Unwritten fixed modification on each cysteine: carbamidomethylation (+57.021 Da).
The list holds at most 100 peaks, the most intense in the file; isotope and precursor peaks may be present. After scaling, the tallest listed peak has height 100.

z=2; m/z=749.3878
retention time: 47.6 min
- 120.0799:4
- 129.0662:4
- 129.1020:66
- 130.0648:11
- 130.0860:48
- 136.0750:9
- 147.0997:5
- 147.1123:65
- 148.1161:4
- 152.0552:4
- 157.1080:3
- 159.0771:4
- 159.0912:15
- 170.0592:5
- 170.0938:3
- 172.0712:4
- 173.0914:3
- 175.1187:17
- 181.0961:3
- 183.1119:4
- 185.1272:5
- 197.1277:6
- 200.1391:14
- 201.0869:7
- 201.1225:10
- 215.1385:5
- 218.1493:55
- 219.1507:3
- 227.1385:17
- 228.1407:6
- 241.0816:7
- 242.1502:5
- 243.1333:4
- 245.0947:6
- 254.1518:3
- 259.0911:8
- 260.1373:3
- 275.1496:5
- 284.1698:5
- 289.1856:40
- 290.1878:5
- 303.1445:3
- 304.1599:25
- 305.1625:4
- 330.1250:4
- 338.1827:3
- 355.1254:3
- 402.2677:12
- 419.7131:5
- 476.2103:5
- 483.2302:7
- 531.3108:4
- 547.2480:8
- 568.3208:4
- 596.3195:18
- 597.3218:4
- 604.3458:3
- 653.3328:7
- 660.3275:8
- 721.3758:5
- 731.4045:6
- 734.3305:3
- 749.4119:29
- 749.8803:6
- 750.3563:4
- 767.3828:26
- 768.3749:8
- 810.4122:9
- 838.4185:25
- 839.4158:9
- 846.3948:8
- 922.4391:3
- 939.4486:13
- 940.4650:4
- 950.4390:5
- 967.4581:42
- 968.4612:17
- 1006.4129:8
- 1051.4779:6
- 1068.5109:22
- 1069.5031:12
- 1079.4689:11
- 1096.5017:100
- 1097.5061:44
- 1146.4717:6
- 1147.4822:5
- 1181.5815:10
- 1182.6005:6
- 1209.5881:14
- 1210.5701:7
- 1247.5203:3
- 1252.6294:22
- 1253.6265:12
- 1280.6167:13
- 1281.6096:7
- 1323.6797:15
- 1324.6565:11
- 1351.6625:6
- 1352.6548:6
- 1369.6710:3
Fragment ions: 147.1123: y1 +K; 218.1493: y2 +A; 289.1856: y3 +A; 402.2677: y4 +I; 531.3108: y5 +E; 483.2302: b3 +RYY; 596.3195: b4 +L; 653.3328: b5 +G; 767.3828: b6 +N; 838.4185: b7 +A; 419.7131: b7^2+; 967.4581: b8 +E; 1096.5017: b9 +E; 1209.5881: b10 +I; 1280.6167: b11 +A; 1351.6625: b12 +A; 129.1020: y1-H2O; 130.0860: y1-NH3; 200.1391: y2-H2O; 201.1225: y2-NH3; 303.1445: b2-NH3; 950.4390: b8-NH3; 1079.4689: b9-NH3; 568.3208: a4; 1068.5109: a9; 1252.6294: a11; 172.0712: int GN; 173.0914: int AE-CO; 185.1272: int IA; 201.0869: int AE; 215.1385: int EI-CO; 241.0816: int EE-H2O; 243.1333: int EI; 259.0911: int EE; 136.0750: Imm-Y; 148.1161: y1 M+1; 219.1507: y2 M+1; 290.1878: y3 M+1; 597.3218: b4 M+1; 839.4158: b7 M+1; 968.4612: b8 M+1; 1097.5061: b9 M+1; 1253.6265: a11 M+1; 1281.6096: b11 M+1; 1352.6548: b12 M+1
Peptide candidates:
1) RYYLGNAEEIAAK	0.99
Modifications: none
Calculated mass: 1496.7623 Da
Mass error: -0.9 ppm
Backbone bonds with an ion: 10 of 12
Taxon: Proteus mirabilis
Precursor neutral mass: 1496.761 Da
Order not fixed by the main ion series: R1-Y3

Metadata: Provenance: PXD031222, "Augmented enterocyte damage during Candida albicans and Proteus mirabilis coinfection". The study covers Candida albicans and Proteus mirabilis HI4320. Experimental condition: strain: HI4320; medium: KBM cell culture medium; treatment: none (unconditioned medium); time: 5 h. The protease used was trypsin. Spectra from Q Exactive HF.